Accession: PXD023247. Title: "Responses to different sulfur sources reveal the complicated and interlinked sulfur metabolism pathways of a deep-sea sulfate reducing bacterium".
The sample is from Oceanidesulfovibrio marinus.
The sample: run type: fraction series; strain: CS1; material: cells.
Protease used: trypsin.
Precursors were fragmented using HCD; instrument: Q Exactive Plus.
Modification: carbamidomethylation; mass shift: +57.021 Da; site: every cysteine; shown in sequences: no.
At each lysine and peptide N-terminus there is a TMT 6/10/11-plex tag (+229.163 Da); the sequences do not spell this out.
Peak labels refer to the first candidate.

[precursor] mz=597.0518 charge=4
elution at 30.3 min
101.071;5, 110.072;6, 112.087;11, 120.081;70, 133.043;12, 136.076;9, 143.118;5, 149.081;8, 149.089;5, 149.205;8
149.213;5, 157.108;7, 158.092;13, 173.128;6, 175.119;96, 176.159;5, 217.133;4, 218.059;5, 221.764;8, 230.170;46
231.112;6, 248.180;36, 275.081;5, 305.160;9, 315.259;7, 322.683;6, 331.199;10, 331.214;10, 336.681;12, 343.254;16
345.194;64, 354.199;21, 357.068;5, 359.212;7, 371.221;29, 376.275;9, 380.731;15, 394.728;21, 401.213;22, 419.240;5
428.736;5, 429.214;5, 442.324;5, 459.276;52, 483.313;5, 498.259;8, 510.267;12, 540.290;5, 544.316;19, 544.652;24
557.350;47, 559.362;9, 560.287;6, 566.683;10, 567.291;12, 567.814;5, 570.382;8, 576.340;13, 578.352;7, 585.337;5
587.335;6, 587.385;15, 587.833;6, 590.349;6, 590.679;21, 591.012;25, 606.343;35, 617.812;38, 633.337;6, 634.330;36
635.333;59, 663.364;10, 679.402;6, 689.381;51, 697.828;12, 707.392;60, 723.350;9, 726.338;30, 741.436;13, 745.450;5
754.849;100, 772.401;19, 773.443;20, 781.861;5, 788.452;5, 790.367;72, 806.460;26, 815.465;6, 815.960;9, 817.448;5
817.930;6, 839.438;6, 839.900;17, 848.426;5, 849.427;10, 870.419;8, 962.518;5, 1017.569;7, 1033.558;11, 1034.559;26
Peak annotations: [(175.119, "y1"), (401.213, "y3"), (741.436, "y6"), (371.221, "y6^2"), (428.736, "y7^2"), (510.267, "y8^2"), (567.291, "y9^2"), (617.812, "y10^2"), (697.828, "y11^2"), (726.338, "y12^2"), (754.849, "y13^2"), (790.367, "y14^2"), (839.900, "y15^2"), (331.214, "b1"), (459.276, "b2"), (606.343, "b3"), (707.392, "b4"), (806.460, "b5"), (157.108, "y1-H2O"), (158.092, "y1-NH3"), (540.290, "y4-NH3"), (839.438, "y7-NH3"), (781.861, "y14-NH3^2"), (689.381, "b4-H2O"), (788.452, "b5-H2O"), (578.352, "a3"), (679.402, "a4"), (218.059, "internal-GC"), (275.081, "internal-GGC"), (101.071, "immonium Q"), (112.087, "immonium R-NH3"), (120.081, "immonium F"), (133.043, "immonium C(cam)"), (136.076, "immonium Y"), (230.170, "whole tag")]
Suggested sequence: TQFTVAGGCTNYDALRPER - 99%
Elemental formula: C99[13C]4H162N29[15N]O33S
Intensity explained: 53%
From protein: Periplasmic [NiFe] hydrogenase large subunit (DQK91_07035, A0A6P1ZIP9)
Residues: 223-241
Protein's organism: Oceanidesulfovibrio marinus
Measured neutral mass: 2384.178 Da
Termini: one end was not made by the enzyme
Order not fixed by the main ion series: A14-R16, P17-E18